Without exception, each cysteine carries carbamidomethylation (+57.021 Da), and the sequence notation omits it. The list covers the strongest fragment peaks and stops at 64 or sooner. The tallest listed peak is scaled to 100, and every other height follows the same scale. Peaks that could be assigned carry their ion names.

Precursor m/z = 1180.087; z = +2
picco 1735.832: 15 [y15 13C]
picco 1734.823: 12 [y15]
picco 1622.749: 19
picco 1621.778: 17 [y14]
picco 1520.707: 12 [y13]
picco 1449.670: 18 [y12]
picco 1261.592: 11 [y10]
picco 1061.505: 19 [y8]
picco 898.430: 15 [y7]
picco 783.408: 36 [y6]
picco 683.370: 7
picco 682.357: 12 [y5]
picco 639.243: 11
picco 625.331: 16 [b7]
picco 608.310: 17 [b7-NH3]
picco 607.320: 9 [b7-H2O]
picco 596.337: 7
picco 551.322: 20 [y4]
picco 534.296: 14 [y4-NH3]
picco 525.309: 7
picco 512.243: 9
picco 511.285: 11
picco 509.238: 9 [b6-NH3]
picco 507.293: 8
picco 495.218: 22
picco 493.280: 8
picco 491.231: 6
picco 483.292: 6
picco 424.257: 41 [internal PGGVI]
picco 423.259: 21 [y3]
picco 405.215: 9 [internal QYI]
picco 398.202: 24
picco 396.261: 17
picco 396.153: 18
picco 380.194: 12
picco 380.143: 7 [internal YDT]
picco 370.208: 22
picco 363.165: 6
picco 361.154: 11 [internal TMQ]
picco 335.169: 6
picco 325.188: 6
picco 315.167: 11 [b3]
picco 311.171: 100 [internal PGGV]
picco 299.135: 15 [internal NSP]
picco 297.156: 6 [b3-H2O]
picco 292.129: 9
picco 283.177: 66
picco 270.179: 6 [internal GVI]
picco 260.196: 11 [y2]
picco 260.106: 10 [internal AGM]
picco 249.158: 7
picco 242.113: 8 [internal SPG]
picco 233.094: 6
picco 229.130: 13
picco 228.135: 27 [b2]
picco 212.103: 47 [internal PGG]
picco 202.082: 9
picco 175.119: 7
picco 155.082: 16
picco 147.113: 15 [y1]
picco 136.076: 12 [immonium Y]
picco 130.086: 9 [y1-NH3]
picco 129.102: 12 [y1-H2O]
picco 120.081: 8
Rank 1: INSPGGVITAGMSIYDTMQYIK
Est. probability: 0.99
Close rivals: nothing close
Modifications: none
Chemical formula: C104H167N25O33S2
Share of listed intensity explained: 63%
Bond coverage: 15 of 21
Species: Proteus mirabilis
Peptide ends: one end was not made by the enzyme

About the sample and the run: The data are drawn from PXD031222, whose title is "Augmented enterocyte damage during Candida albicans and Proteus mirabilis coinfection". Species in the dataset: Candida albicans and Proteus mirabilis HI4320. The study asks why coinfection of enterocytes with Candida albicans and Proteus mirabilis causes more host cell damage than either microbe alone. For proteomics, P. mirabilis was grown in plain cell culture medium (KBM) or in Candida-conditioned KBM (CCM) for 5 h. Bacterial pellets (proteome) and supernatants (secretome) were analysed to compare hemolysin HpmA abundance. Pellets were bead-beaten in SDS lysis buffer; supernatants were concentrated on C4 SPE. Proteins were reduced, alkylated, acetone-precipitated and digested with trypsin/LysC. Nano-LC on a 50 cm C18 column, positive ESI, Q Exactive HF data-dependent Top15 HCD, label-free. Sample conditions: strain: HI4320; medium: KBM cell culture medium; treatment: none (unconditioned medium); time: 5 h. Digestion of the proteins employed trypsin. Spectra were acquired on Q Exactive HF.